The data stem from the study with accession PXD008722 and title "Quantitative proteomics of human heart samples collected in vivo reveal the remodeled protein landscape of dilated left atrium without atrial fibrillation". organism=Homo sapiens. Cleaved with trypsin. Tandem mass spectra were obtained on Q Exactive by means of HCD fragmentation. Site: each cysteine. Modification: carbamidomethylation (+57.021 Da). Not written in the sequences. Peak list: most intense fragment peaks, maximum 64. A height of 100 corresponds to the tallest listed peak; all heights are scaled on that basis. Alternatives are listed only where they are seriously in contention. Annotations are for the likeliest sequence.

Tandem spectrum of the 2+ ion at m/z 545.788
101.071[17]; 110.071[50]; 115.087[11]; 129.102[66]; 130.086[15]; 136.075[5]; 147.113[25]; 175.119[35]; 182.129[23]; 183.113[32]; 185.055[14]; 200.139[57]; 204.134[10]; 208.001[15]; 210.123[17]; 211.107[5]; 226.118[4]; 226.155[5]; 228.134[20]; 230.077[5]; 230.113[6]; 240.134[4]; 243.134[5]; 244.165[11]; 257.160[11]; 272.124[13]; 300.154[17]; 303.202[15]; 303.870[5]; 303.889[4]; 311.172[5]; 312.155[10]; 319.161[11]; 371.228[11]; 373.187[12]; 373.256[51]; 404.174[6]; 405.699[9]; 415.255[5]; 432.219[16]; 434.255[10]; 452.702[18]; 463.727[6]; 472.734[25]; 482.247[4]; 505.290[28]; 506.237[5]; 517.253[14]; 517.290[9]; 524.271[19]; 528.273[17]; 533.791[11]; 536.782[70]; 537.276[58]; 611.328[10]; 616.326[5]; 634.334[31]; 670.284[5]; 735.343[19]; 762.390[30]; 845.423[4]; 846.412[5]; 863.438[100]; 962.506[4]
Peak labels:
  101.071 a1
  129.102 y1-H2O
  130.086 y1-NH3
  147.113 y1
  200.139 a2
  210.123 b2-H2O
  211.107 b2-NH3
  228.134 b2
  230.113 internal TQ
  311.172 b3-H2O
  312.155 b3-NH3
  373.187 y6-NH3++
  432.219 y7++
  434.255 y3
  463.727 b8-H2O++
  472.734 b8++
  505.290 y4
  536.782 parent-H2O++
  537.276 parent-NH3++
  616.326 y5-H2O
  634.334 y5
  762.390 y6
  845.423 y7-H2O
  846.412 y7-NH3
  863.438 y7
  962.506 y8
Candidates: {"QVTQEAMRK": 0.99}
PTMs: none | Bonds covered: 7 of 8 | Protein: Isoform 2 of Titin (TTN, Q8WZ42-2) | Protein positions: 549-557 | Protein's organism: Homo sapiens | Observed mass: 1089.561 Da | Order not fixed by the main ion series: M7-R8